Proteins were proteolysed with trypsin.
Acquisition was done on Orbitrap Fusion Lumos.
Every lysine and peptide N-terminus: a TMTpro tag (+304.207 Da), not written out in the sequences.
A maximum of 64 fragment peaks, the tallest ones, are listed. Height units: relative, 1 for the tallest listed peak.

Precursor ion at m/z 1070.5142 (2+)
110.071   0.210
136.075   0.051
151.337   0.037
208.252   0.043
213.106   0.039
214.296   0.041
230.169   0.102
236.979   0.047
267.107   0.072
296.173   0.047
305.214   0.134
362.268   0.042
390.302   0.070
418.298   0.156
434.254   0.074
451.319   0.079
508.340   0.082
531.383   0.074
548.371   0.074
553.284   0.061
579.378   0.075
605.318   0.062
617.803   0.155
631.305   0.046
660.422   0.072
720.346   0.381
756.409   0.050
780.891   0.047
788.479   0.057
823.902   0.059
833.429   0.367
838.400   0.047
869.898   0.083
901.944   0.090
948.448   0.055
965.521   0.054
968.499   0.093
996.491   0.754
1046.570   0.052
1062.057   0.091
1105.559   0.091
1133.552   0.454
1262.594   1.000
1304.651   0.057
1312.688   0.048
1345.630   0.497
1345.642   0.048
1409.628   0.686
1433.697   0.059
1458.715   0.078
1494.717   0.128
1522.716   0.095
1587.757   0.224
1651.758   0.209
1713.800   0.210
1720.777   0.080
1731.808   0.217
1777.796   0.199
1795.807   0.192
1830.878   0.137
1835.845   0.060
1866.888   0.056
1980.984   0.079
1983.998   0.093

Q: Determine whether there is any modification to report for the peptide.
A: Yes. On the peptide: oxidation on M9.

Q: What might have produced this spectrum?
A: EGNDLYHEM(ox)IESGVIN
Probability: 99%

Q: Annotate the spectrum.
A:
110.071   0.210 immonium H
136.075   0.051 immonium Y
151.337   0.037 n/a
208.252   0.043 n/a
213.106   0.039 n/a
214.296   0.041 n/a
230.169   0.102 n/a
236.979   0.047 n/a
267.107   0.072 int(HE)
296.173   0.047 n/a
305.214   0.134 tag ion
362.268   0.042 n/a
390.302   0.070 n/a
418.298   0.156 n/a
434.254   0.074 b1
451.319   0.079 n/a
508.340   0.082 n/a
531.383   0.074 n/a
548.371   0.074 n/a
553.284   0.061 n/a
579.378   0.075 n/a
605.318   0.062 b3
617.803   0.155 n/a
631.305   0.046 n/a
660.422   0.072 n/a
720.346   0.381 b4
756.409   0.050 n/a
780.891   0.047 n/a
788.479   0.057 n/a
823.902   0.059 n/a
833.429   0.367 b5
838.400   0.047 n/a
869.898   0.083 b12 2+
901.944   0.090 n/a
948.448   0.055 n/a
965.521   0.054 n/a
968.499   0.093 a6
996.491   0.754 b6
1046.570   0.052 n/a
1062.057   0.091 n/a
1105.559   0.091 a7
1133.552   0.454 b7
1262.594   1.000 b8
1304.651   0.057 n/a
1312.688   0.048 n/a
1345.630   0.497 b9-CH4SO
1345.642   0.048 n/a
1409.628   0.686 b9
1433.697   0.059 n/a
1458.715   0.078 b10-CH4SO
1494.717   0.128 a10
1522.716   0.095 b10
1587.757   0.224 b11-CH4SO
1651.758   0.209 b11
1713.800   0.210 n/a
1720.777   0.080 b12-H2O
1731.808   0.217 b13-CH4SO
1777.796   0.199 b13-H2O
1795.807   0.192 b13
1830.878   0.137 b14-CH4SO
1835.845   0.060 n/a
1866.888   0.056 n/a
1980.984   0.079 n/a
1983.998   0.093 n/a

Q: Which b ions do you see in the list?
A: b1, b3, b4, b5, b6, b7, b8, b9, b10, b11, b12 and b13.

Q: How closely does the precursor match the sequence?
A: Error +1.1 ppm vs. calculated m/z 1070.5130.

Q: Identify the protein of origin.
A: ATP synthase F(1) complex catalytic subunit beta, mitochondrial (Atp5f1b, P56480), residues 242 to 257.